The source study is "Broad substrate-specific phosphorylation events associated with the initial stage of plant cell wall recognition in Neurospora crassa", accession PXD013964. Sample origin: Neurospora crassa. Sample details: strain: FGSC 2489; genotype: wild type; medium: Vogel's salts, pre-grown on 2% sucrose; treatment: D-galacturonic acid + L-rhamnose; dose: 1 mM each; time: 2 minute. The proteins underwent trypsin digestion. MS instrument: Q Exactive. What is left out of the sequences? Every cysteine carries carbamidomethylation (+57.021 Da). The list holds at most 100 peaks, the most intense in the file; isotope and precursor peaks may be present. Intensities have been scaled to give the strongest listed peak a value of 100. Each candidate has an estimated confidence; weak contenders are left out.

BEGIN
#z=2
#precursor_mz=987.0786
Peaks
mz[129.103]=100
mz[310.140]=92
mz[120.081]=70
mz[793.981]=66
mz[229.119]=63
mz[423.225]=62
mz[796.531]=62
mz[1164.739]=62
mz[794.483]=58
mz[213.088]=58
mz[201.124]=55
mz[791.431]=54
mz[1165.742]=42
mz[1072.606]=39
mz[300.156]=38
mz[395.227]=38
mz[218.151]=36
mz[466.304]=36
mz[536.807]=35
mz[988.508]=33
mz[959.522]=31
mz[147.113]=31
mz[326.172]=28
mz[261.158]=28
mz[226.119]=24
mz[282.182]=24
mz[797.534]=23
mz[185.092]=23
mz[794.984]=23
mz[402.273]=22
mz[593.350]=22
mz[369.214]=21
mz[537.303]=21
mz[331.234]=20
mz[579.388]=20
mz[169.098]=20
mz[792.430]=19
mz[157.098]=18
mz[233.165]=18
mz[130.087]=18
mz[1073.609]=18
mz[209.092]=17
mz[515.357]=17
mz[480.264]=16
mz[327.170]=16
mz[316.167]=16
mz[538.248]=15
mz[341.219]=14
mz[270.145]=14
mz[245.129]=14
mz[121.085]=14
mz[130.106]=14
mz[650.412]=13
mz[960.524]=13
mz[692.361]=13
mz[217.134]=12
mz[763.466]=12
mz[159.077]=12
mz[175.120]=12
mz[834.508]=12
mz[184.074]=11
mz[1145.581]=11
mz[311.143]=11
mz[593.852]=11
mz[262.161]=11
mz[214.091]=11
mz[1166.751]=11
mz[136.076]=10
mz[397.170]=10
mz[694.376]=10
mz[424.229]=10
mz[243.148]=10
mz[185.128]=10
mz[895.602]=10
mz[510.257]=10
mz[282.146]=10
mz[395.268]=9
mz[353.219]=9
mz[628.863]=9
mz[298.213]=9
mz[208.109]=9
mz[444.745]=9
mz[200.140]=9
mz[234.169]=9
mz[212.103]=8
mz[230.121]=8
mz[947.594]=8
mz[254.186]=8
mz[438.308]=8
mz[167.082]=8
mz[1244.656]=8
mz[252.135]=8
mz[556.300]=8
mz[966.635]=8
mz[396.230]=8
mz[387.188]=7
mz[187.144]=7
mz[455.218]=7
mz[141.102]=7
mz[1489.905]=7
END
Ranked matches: {"DLASPPDLPTAVPAILALAK": "90%"}
PTMs: none
Chemical formula: C91H153N21O27
Calculated monoisotopic mass: 1972.1245 Da
Precursor mass error: +9.2 ppm
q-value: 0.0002
Source protein: Deoxyhypusine hydroxylase (lia1, Q7S891)
Residues: 199-218
Observed mass: 1972.143 Da
Ions assigned:
129.103  y1-H2O
130.087  y1-NH3
130.106  y1-H2O+i
147.113  y1
200.140  y2-H2O
201.124  a2
218.151  y2
229.119  b2
230.121  b2+i
252.135  internal PTA-H2O
270.145  internal PTA
282.146  b3-H2O
282.182  internal PAI
298.213  internal AIL
300.156  b3
310.140  internal PPD
311.143  internal PPD+i
326.172  internal PDL
331.234  y3
369.214  internal LASP
387.188  b4
395.268  internal PAIL
397.170  internal SPPD
402.273  y4
423.225  internal PPDL
424.229  internal PPDL+i
466.304  internal PAILA
515.357  y5
537.303  internal PTAVPA
579.388  internal PAILAL
793.981  y16^2
794.483  y16^2+i
794.984  y16^2+2i
796.531  y8
797.534  y8+i
895.602  y9
966.635  y10
1164.739  y12
1165.742  y12+i
1166.751  y12+2i
1489.905  y15